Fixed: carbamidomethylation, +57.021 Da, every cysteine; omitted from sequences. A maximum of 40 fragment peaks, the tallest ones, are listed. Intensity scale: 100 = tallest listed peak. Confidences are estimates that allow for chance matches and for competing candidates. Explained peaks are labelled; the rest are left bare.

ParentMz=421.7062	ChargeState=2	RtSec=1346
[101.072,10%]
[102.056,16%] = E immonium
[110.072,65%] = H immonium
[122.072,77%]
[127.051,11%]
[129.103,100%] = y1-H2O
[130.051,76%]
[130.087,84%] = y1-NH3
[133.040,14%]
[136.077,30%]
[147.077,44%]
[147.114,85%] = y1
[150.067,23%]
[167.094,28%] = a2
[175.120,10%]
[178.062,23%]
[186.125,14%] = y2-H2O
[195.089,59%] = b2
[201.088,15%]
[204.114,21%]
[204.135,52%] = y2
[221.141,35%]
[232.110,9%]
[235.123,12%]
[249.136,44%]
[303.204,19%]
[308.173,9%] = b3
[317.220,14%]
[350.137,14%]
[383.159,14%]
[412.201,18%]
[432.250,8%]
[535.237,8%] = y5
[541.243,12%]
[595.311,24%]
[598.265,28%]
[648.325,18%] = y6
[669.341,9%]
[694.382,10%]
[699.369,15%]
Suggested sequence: GHLDSEGK
Estimated confidence: 0.95
Modified residues: none
Source protein: Transmembrane protein (CAALFM_C500100CA, A0A1D8PMU2)
Residues: 173-180
Precursor neutral mass: 841.398 Da
Peptide ends: one end was not made by the enzyme

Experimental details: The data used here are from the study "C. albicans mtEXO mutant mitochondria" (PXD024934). The sample was prepared from Candida albicans. Recorded for this sample: material: isolated mitochondria; extract: FASP trypsin digest. Protease for the digest: trypsin. Mass spectrometer: LTQ Orbitrap Elite. Fragmentation method: HCD.